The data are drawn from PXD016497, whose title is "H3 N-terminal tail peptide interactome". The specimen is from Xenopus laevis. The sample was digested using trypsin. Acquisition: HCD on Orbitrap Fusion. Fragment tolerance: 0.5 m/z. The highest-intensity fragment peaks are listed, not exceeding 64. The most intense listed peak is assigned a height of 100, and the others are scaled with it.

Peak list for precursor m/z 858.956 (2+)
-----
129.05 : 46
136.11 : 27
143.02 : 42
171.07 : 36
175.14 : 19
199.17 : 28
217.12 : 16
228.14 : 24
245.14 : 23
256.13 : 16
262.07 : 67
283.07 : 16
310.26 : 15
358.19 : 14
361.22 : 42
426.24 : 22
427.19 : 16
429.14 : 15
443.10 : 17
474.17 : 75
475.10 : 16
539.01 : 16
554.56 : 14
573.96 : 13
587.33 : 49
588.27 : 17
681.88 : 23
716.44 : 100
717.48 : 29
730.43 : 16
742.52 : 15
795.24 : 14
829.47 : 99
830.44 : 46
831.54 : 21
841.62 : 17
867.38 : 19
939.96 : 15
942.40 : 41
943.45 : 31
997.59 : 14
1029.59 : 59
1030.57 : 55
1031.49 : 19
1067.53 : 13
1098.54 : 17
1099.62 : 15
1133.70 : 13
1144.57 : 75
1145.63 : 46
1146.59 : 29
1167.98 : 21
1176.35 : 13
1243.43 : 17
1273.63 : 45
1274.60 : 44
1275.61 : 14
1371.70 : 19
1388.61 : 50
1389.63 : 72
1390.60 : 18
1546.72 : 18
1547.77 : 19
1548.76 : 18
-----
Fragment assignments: y1 (175.14); y2 (262.07); y3 (361.22); y4 (474.17); y5 (587.33); y6 (716.44); y7 (829.47); y8 (942.40); y9 (1029.59); y10 (1144.57); y11 (1273.63); y12 (1388.61); y14 (1546.72); b2 (171.07); b3 (228.14); b12 (1243.43); y2-NH3 (245.14); y12-NH3 (1371.70); b5-H2O (426.24); a2 (143.02); y4 M+1 (475.10); y5 M+1 (588.27); y6 M+1 (717.48); y7 M+1 (830.44); y8 M+1 (943.45); y10 M+1 (1145.63); y11 M+1 (1274.60); y14 M+1 (1547.77)
Ranked matches:
- GLGTDEDSLIEILVSR - high
Mods: none
Molecular formula: C73H125N19O28
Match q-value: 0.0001
Protein: Annexin (anxa1.S, Q7SZ11)
Residues: 124-139
Protein's organism: Xenopus laevis
Measured neutral mass: 1715.897 Da
Order not shown by the fragments: G1-L2